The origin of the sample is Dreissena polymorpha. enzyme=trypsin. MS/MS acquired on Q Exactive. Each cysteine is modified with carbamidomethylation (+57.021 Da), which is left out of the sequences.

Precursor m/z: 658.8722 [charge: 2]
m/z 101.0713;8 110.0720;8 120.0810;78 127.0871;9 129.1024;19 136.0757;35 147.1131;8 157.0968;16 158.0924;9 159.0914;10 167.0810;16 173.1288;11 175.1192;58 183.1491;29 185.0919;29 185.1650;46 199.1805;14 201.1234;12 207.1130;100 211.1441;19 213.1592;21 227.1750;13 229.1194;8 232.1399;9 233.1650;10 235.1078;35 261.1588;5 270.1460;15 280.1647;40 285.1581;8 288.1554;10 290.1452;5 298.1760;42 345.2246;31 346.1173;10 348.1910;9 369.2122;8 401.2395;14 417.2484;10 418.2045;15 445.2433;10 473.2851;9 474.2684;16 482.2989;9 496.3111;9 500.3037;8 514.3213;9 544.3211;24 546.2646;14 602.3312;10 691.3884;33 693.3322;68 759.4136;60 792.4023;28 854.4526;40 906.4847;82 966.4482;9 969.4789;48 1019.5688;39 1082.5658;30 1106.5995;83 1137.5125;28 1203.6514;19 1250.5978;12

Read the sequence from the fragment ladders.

The neutral mass of the precursor (m/z 658.8722, 2+) is 1315.730 Da.

y series, read from the C-terminus, starting from water plus a proton (19.018):
y1 175.1192: +156.1014 = R
y2 232.1399: +57.0207 = G
y3 345.2246: +113.0847 = L/I
y4 474.2684: +129.0438 = E
y6 759.4136: +285.1452 = a mass that would fit E + R, or V + W
y7 906.4847: +147.0711 = F
y8 1019.5688: +113.0841 = L/I
y9 1106.5995: +87.0307 = S
y10 1203.6514: +97.0519 = P
Going from the last y ion to the whole peptide (MH+): 113.09 = L/I

b series read N-terminus first; origin at a proton (1.007):
b2 211.1441: +210.1368 = a mass that would fit L/I + P
b3 298.1760: +87.0319 = S

So far the sequence reads LPSLF[285.1452 Da]ELGR, with masses in place of the unread parts. Each L may be isoleucine.

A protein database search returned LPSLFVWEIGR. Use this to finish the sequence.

VW weighs 285.148, for the gap of 285.1452.
Calculated mass 1315.729 Da; observed 1315.730 Da.

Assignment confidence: 99%
Fragment assignments: 120.0810 [imm F], 157.0968 [PS-CO internal], 158.0924 [y1-NH3], 159.0914 [imm W], 167.0810 [PS-H2O internal], 173.1288 [SL-CO internal], 175.1192 [y1], 183.1491 [a2], 185.0919 [PS internal], 201.1234 [SL internal], 211.1441 [b2], 232.1399 [y2], 233.1650 [LF-CO internal], 261.1588 [LF internal], 280.1647 [b3-H2O], 298.1760 [b3], 345.2246 [y3], 348.1910 [SLF internal], 445.2433 [PSLF internal], 474.2684 [y4], 602.3312 [y10^2], 759.4136 [y6], 906.4847 [y7], 1019.5688 [y8], 1106.5995 [y9], 1203.6514 [y10]